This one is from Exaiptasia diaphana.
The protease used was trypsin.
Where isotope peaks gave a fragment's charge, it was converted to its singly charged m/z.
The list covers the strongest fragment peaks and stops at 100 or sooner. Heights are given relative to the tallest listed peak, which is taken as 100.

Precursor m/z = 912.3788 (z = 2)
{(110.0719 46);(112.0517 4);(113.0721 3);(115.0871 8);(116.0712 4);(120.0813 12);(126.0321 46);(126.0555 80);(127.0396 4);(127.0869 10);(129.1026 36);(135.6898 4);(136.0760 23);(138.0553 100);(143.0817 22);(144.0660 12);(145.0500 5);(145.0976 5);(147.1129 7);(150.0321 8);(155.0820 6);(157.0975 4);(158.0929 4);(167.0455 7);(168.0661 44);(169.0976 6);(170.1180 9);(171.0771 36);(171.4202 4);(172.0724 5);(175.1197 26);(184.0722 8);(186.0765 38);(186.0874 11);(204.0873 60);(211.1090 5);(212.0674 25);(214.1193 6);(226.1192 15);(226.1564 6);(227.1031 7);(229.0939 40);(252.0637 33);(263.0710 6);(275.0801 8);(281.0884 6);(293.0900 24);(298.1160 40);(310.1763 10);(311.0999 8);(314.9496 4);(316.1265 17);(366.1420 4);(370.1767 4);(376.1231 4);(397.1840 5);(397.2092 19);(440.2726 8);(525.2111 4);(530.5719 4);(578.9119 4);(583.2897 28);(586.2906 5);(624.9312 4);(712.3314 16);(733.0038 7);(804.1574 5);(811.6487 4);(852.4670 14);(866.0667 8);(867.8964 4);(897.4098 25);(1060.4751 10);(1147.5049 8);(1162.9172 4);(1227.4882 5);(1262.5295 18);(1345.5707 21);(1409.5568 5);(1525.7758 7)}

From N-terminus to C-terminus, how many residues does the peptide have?
15 amino acid residues.

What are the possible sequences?
* NNSVM[+15.9949]DSYGQEWSYK (firm)

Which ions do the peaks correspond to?
129.1026 y1-H2O; 136.0760 imm(Y); 147.1129 y1; 212.0674 b2-NH3; 229.0939 b2; 298.1160 b3-H2O; 310.1763 y2; 316.1265 b3; 397.1840 b4-H2O; 397.2092 y3; 583.2897 y4; 712.3314 y5; 897.4098 y7; 1060.4751 y8; 1147.5049 y9; 1262.5295 y10; 1345.5707 y11-CH4SO; 1409.5568 y11

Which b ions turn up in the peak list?
b2 and b3.